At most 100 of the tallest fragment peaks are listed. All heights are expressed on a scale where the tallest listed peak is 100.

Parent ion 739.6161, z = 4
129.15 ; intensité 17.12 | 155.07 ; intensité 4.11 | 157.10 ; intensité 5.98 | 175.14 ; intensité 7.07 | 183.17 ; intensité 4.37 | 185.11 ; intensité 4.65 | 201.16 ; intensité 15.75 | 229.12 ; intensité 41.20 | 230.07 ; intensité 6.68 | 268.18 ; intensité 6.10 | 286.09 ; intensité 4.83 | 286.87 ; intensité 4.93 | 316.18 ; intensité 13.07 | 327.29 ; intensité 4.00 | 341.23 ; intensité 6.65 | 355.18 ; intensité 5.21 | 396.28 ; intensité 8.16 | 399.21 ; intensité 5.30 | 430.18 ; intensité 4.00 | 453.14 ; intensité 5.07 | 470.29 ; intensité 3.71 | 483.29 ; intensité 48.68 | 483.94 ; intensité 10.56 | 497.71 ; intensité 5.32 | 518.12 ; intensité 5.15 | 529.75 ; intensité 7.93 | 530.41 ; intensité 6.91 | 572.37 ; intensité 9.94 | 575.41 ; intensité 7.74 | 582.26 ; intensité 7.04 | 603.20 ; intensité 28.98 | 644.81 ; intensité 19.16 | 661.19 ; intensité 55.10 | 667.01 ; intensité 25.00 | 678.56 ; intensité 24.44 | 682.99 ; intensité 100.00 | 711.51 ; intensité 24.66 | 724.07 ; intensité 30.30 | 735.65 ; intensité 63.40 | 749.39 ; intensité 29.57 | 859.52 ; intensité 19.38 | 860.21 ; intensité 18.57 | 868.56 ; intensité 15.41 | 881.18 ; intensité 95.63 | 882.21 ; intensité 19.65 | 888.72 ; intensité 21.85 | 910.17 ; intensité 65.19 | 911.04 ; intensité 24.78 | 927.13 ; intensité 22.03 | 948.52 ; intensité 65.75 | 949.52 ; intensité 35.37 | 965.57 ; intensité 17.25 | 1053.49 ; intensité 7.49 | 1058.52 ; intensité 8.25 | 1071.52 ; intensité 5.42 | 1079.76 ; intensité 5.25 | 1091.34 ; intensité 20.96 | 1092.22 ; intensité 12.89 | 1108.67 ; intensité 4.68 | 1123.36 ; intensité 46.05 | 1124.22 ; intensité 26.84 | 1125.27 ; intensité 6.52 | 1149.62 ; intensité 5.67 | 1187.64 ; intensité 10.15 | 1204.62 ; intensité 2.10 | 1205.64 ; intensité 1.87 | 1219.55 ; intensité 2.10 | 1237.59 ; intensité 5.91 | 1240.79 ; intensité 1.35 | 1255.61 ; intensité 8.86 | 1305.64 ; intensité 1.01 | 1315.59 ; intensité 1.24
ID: IDSPGLKPASQQVYRKEPYSEEM(ox)MR - 50%; or IDSPGLKPASQQVYRKEPYSEEMM(ox)R - 45%
The site of the modification is ambiguous.
From protein: Zona occludens protein 1 (Tjp1, B9EHJ3)
Location: 910-934
Protein's organism: Mus musculus
Observed mass: 2954.435 Da
Fragment assignments for the leading candidate: y1-18 = 157.10 | y1 = 175.14 | a2 = 201.16 | b2 = 229.12 | b3 = 316.18 | y3 = 453.14 | b5 = 470.29 | b10^2 = 483.94 | y8^2 = 529.75 | y4 = 582.26 | b12-18^2 = 603.20 | b13^2 = 661.19 | b7 or y5 = 711.51 | y18^3 or b20^3 = 749.39 | y22^3 = 881.18 | y23^3 = 910.17 | y24^3 or b10-18 = 948.52 | y8 = 1058.52 | b19^2 = 1079.76 | b20^2 or y18^2 = 1123.36 | b12-18 = 1204.62 | y10 = 1315.59

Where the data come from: The sample material stems from Mus musculus. Experimental condition: strain: TX1072 female embryonic stem cell line or derived clone; material: embryonic stem cell nuclear extract; extract: anti-FLAG immunoprecipitation, on-bead digest. The digest was prepared with trypsin. MS instrument: Orbitrap Fusion | fragmentation: HCD. Fragments were measured at unit resolution, so match them within 0.5 m/z.